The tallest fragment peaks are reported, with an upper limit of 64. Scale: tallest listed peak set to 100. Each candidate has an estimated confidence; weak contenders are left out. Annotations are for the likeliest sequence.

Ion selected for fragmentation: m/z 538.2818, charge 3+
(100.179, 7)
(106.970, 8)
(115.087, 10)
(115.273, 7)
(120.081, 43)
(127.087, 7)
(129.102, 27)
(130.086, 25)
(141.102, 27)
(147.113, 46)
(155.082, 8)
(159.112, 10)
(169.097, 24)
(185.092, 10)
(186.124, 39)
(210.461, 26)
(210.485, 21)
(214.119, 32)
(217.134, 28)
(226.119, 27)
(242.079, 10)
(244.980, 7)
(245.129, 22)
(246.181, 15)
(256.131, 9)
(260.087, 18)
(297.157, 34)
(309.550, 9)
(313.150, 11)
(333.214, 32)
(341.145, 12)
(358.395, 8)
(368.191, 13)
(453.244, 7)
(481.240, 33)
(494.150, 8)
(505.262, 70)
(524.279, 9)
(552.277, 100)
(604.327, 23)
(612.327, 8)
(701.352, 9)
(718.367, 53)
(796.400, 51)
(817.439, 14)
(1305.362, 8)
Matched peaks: 147.113 (y1), 246.181 (y2), 333.214 (y3), 505.262 (y5), 604.327 (y6), 718.367 (y7), 817.439 (y8), 169.097 (b2), 256.131 (b3), 481.240 (b6), 552.277 (b7), 796.400 (b9), 129.102 (y1-H2O), 130.086 (y1-NH3), 701.352 (y7-NH3), 141.102 (a2), 453.244 (a6), 524.279 (a7), 127.087 (int(PG-CO)), 155.082 (int(PG)), 185.092 (int(PS)), 186.124 (int(VN-CO)), 214.119 (int(VN)), 217.134 (int(PF-CO)), 226.119 (int(PGA)), 242.079 (int(GDS-H2O)), 245.129 (int(PF)), 260.087 (int(GDS)), 297.157 (int(PGAA)), 313.150 (int(SPGA)), 120.081 (imm F)
Best candidate: APSPGAAPFVNVGDSVK
Estimated probability: 0.99
Elemental formula: C72H113N19O23; Theoretical neutral mass: 1611.8257 Da; Mass error: -1.3 ppm; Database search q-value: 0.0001; Source protein: Biotin carboxyl carrier protein of acetyl-CoA carboxylase (accB, Q0K6X5); Position in protein: 93-109; Precursor neutral mass: 1611.824 Da

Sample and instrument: Source species: Cupriavidus necator H16. Promoter pull-down assays with crude protein extracts of a Ralstonia eutropha (Cupriavidus necator) H16-derived PHA copolymer-producing strain were used to find putative transcriptional regulators of the phasin gene phaP1 and the depolymerase genes phaZ3 and phaZ5. Extracts came from the growth phase (24 h, basal PHA) and the PHA-accumulation phase (72 h) on canola oil. The digesting enzyme was trypsin. Tandem mass spectra were obtained on Q Exactive HF. Fragment m/z values are singly charged equivalents where a charge could be assigned, and as recorded otherwise.